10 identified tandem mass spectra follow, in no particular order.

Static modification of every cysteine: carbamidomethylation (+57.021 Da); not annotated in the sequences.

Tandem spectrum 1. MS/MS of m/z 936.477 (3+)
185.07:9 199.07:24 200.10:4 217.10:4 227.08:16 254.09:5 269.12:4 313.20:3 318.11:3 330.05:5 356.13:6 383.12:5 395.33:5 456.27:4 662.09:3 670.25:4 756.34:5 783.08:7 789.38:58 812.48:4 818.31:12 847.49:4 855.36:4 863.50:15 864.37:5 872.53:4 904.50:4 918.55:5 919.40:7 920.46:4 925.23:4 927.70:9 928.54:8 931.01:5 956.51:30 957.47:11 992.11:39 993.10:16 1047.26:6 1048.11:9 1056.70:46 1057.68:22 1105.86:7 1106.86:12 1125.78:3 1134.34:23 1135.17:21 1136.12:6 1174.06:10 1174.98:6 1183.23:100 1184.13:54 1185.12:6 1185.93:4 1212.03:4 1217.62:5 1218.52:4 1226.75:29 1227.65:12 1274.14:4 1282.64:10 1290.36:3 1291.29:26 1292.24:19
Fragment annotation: 185.07: y1 | 395.33: y3 | 863.50: y16(2+) | 956.51: y18(2+) | 992.11: y19(2+) | 1056.70: y20(2+) | 1134.34: y22(2+) | 1183.23: y23(2+) | 789.38: y23(3+) | 1226.75: y24(2+) | 818.31: y24(3+) | 1291.29: y25(2+) | 227.08: b2 | 356.13: b3 | 1174.06: y23-18(2+) | 199.07: a2 | 927.70: y17(2+) or y9-18
Candidate peptides:
1. LLESPGVEAGEGEAEK(+8.01)EEAGAQGR(+10.01)PLR(+10.01) - 99%
Modified residues: a heavy SILAC label on K16, a heavy SILAC label on R24 and a heavy SILAC label on R27
Observed mass: 2806.409 Da
Order not shown by the fragments: G6-V7, G10-E11, G12-R24, P25-L26

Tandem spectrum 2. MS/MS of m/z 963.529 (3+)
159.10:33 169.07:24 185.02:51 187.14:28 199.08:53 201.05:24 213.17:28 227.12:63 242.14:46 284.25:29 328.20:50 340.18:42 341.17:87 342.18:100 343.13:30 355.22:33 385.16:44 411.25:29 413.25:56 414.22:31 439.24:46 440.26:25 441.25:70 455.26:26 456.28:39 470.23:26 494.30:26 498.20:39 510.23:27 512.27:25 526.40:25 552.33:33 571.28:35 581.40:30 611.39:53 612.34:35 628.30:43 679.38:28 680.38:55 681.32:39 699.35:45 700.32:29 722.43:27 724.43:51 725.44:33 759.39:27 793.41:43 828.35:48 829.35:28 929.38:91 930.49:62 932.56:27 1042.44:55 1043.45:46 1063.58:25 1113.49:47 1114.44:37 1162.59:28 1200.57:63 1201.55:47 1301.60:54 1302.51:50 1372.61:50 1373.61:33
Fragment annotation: 341.17: y2 | 456.28: y3 | 571.28: y4 | 628.30: y5 | 699.35: y6 | 828.35: y7 | 929.38: y8 | 1042.44: y9 | 1113.49: y10 | 1200.57: y11 | 1301.60: y12 | 1372.61: y13 | 227.12: b2 | 342.18: b3 | 441.25: b4 | 611.39: b6 | 724.43: b7 | 411.25: b8(2+) | 1063.58: b10 | 1162.59: b11 | 759.39: b14(2+) | 932.56: b9-18 | 199.08: a2 | 526.40: a5 | 159.10: immonium W | 829.35: y7 13C | 930.49: y8 13C | 1043.45: y9 13C | 1114.44: y10 13C | 1201.55: y11 13C | 1302.51: y12 13C | 1373.61: y13 13C
Candidate peptides:
1. LLDVIGLPELVIQLATSAITEAGDDWK(+8.01) - 99%
Modified residues: a heavy SILAC label on K27
Observed mass: 2887.565 Da
Order not shown by the fragments: I5-G6, E9-L10, I12-L14, W26-K27

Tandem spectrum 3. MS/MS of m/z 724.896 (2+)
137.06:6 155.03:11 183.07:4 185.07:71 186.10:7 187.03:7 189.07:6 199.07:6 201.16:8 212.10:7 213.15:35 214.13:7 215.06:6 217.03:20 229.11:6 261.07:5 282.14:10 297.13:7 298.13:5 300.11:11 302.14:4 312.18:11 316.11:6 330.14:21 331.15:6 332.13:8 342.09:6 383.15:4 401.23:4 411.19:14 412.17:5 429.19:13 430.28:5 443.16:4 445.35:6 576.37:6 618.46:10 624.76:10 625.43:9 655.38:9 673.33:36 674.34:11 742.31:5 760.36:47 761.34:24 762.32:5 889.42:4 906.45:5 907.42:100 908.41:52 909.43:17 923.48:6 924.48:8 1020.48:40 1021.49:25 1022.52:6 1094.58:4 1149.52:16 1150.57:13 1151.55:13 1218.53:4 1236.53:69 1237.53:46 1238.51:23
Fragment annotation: 332.13: y2 | 576.37: y4 | 673.33: y5 | 760.36: y6 | 907.42: y7 | 1020.48: y8 | 1149.52: y9 | 1236.53: y10 | 213.15: b2 | 300.11: b3 | 429.19: b4 | 655.38: y5-18 | 742.31: y6-18 | 889.42: y7-18 | 1218.53: y10-18 | 282.14: b3-18 | 411.19: b4-18 | 401.23: a4 | 185.07: y1 or a2 | 430.28: b4 13C | 674.34: y5 13C | 761.34: y6 13C | 908.41: y7 13C | 1021.49: y8 13C | 1150.57: y9 13C | 1237.53: y10 13C
Candidate peptides:
1. VLSEIFSPMLFR(+10.01) - 99%
Modified residues: a heavy SILAC label on R12
Observed mass: 1447.777 Da
Order not shown by the fragments: V1-L2, M9-L10, F11-R12

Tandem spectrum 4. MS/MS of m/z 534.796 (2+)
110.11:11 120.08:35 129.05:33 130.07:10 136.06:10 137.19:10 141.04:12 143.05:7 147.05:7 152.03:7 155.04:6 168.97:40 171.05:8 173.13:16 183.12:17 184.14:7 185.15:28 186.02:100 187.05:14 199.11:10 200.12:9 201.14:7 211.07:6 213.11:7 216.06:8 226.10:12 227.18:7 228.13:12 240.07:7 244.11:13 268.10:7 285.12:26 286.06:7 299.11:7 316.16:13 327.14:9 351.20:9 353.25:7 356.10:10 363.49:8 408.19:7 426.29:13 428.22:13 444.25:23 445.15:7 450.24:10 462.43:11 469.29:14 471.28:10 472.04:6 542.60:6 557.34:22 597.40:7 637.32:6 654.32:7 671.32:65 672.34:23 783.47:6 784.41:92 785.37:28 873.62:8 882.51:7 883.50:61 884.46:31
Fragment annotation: 185.15: y1 | 316.16: y2 | 444.25: y3 | 557.34: y4 | 671.32: y5 | 784.41: y6 | 883.50: y7 | 186.02: b2 | 285.12: b3 | 299.11: y2-17 | 426.29: y3-18 | 654.32: y5-17 | 168.97: b2-17 | 268.10: b3-17 | 597.40: a6 | 445.15: y3 13C | 672.34: y5 13C | 785.37: y6 13C
Candidate peptides:
1. GQVLNIQMR(+10.01) - 99%
Modified residues: a heavy SILAC label on R9
Observed mass: 1067.577 Da
Order not shown by the fragments: G1-Q2

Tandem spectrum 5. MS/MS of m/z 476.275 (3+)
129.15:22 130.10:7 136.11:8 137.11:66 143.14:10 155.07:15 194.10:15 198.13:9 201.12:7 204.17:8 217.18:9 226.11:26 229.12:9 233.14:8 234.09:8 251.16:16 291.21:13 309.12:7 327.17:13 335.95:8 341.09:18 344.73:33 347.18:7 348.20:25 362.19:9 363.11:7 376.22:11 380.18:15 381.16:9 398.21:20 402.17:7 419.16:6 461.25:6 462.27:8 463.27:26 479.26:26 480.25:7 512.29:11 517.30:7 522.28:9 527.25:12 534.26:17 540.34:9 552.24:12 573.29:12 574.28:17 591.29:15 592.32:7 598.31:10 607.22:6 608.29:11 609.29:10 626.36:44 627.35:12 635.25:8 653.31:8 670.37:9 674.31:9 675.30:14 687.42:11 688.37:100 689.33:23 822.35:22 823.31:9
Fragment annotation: 155.07: y1 | 291.21: y2 | 348.20: y3 | 463.27: y4 | 591.29: y5 | 688.37: y6 | 344.73: y6(2+) | 251.16: b2 | 380.18: b3 | 479.26: b4 | 626.36: b5 | 540.34: b9(2+) | 137.11: y1-18 | 573.29: y5-18 | 574.28: y5-17 | 233.14: b2-18 | 362.19: b3-18 | 461.25: b4-18 | 462.27: b4-17 | 608.29: b5-18 | 598.31: a5 | 480.25: b4 13C | 592.32: y5 13C | 627.35: b5 13C | 689.33: y6 13C
Candidate peptides:
1. NK(+8.01)EVFIPQDGK(+8.01)K(+8.01) - 99%
Modified residues: a heavy SILAC label on K2, a heavy SILAC label on K11 and a heavy SILAC label on K12
Observed mass: 1425.803 Da
Order not shown by the fragments: N1-K2

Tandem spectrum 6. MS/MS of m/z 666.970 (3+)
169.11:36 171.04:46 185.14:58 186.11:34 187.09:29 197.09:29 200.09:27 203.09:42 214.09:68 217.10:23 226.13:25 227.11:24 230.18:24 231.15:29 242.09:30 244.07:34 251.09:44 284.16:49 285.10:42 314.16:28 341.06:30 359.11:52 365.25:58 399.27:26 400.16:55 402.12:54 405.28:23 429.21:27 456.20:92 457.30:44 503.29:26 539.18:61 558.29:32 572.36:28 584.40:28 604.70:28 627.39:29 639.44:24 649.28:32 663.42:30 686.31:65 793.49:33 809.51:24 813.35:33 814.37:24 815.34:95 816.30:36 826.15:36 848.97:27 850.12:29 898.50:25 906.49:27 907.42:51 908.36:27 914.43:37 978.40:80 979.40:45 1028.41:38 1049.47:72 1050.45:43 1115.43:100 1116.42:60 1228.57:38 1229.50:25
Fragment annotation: 185.14: y1 | 242.09: y2 | 402.12: y3 | 539.18: y4 | 686.31: y5 | 815.34: y6 | 914.43: y7 | 1028.41: y8 | 1115.43: y9 | 558.29: y9(2+) | 1228.57: y10 | 572.36: y14(3+) | 214.09: b2 | 848.97: y14-18(2+) | 197.09: b2-17 | 816.30: y6 13C | 1116.42: y9 13C | 1229.50: y10 13C
Candidate peptides:
1. VNAQDNELSNVEFHCGR(+10.01) - 99%
Modified residues: a heavy SILAC label on R17
Observed mass: 1997.888 Da
Order not shown by the fragments: V1-N2, Q4-E7

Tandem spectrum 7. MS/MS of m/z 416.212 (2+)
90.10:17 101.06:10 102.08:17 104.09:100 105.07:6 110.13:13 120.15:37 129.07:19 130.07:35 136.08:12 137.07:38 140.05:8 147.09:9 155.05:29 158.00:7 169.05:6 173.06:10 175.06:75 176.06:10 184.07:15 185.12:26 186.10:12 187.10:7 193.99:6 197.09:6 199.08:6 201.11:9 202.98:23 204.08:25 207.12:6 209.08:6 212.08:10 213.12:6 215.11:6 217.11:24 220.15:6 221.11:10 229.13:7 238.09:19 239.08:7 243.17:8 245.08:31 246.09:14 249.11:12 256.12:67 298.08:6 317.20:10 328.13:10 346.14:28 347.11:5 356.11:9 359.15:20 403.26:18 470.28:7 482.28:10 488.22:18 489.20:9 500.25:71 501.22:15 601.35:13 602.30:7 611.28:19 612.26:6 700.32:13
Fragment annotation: 155.05: y1 | 256.12: y2 | 403.26: y3 | 500.25: y4 | 700.32: y6 | 202.98: b2 | 137.07: y1-18 | 238.09: y2-18 | 482.28: y4-18 | 611.28: y5-18 | 185.12: b2-18 | 175.06: a2 | 120.15: immonium F | 501.22: y4 13C
Candidate peptides:
1. MAEPFTK(+8.01) - 99%
Modified residues: a heavy SILAC label on K7
Observed mass: 830.409 Da
Order not shown by the fragments: none

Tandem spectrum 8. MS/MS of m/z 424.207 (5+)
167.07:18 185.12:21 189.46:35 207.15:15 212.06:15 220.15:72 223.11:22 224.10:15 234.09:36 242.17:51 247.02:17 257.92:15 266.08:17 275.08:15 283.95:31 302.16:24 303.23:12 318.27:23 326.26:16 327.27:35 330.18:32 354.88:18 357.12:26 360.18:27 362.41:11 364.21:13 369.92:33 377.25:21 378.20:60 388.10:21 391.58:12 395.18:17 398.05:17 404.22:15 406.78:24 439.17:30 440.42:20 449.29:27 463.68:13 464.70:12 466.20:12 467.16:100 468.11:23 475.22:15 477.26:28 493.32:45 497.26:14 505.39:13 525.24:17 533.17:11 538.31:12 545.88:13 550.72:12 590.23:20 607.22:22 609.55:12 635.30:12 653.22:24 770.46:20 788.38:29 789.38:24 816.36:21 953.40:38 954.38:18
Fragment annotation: 378.20: y3 | 493.32: y4 | 607.22: y5 | 770.46: y6 | 330.18: b2 | 467.16: b3 | 234.09: b3(2+) | 283.95: b4(2+) | 653.22: b5 | 327.27: b5(2+) | 816.36: b6 | 953.40: b7 | 477.26: b7(2+) | 545.88: b8(2+) | 360.18: y3-18 | 475.22: y4-18 | 590.23: y5-17 | 635.30: b5-18 | 302.16: a2 | 439.17: a3 | 788.38: a6 | 468.11: b3 13C | 954.38: b7 13C
Candidate peptides:
1. R(+10.01)YHVSYHHQEYNDGR(+10.01)K(+8.01) - 99%
Modified residues: a heavy SILAC label on R1, a heavy SILAC label on R15 and a heavy SILAC label on K16
Observed mass: 2115.999 Da
Order not shown by the fragments: R1-Y2, Q9-E10, G14-K16

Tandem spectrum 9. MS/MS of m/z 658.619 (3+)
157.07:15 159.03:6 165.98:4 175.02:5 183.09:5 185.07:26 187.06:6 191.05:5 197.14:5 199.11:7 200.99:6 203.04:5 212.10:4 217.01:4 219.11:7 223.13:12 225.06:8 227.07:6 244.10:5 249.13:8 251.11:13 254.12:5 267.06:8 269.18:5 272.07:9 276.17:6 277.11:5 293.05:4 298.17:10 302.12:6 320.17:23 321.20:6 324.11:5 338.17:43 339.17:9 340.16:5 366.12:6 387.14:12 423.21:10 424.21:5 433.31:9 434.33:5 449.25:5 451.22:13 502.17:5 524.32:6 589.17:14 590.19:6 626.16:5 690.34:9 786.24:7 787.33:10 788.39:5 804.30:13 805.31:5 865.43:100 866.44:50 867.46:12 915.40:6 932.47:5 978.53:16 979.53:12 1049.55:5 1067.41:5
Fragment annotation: 387.14: y3 | 502.17: y4 | 589.17: y5 | 690.34: y6 | 804.30: y7 | 932.47: y8 | 272.07: b3 | 787.33: y7-17 | 254.12: b3-18 | 157.07: a2 | 244.10: a3 | 185.07: y1 or b2 | 590.19: y5 13C | 788.39: y7-17 13C | 805.31: y7 13C
Candidate peptides:
1. ALSMYEEAFQNTSDSDR(+10.01) - 99%
Modified residues: a heavy SILAC label on R17
Observed mass: 1972.835 Da
Order not shown by the fragments: A1-S3, M4-F9, S15-R17

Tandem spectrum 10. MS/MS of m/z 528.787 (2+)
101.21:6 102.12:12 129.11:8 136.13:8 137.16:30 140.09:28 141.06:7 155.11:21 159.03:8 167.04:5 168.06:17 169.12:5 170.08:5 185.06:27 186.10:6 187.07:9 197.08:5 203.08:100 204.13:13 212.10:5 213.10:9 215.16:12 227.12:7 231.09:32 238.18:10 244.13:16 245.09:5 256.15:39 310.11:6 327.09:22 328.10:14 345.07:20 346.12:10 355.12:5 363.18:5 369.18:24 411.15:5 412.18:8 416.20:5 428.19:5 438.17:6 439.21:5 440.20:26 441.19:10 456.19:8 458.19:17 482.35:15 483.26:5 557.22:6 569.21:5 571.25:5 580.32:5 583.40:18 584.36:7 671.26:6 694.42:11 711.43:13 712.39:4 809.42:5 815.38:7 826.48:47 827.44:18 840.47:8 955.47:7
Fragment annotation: 155.11: y1 | 256.15: y2 | 369.18: y3 | 482.35: y4 | 583.40: y5 | 711.43: y6 | 826.48: y7 | 955.47: y8 | 231.09: b2 | 346.12: b3 | 137.16: y1-18 | 238.18: y2-18 | 694.42: y6-17 | 809.42: y7-17 | 213.10: b2-18 | 456.19: b4-18 | 557.22: b5-18 | 671.26: b6-17 | 203.08: a2 | 483.26: y4 13C | 584.36: y5 13C | 712.39: y6 13C | 827.44: y7 13C
Candidate peptides:
1. TEDQTLITK(+8.01) - 99%
Modified residues: a heavy SILAC label on K9
Observed mass: 1055.559 Da
Order not shown by the fragments: none

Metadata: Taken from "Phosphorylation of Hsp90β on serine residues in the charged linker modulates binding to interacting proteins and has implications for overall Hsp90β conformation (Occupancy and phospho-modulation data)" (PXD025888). Sample origin: Homo sapiens. Spectra were acquired on Orbitrap Fusion. Fragment tolerance: 0.5 m/z.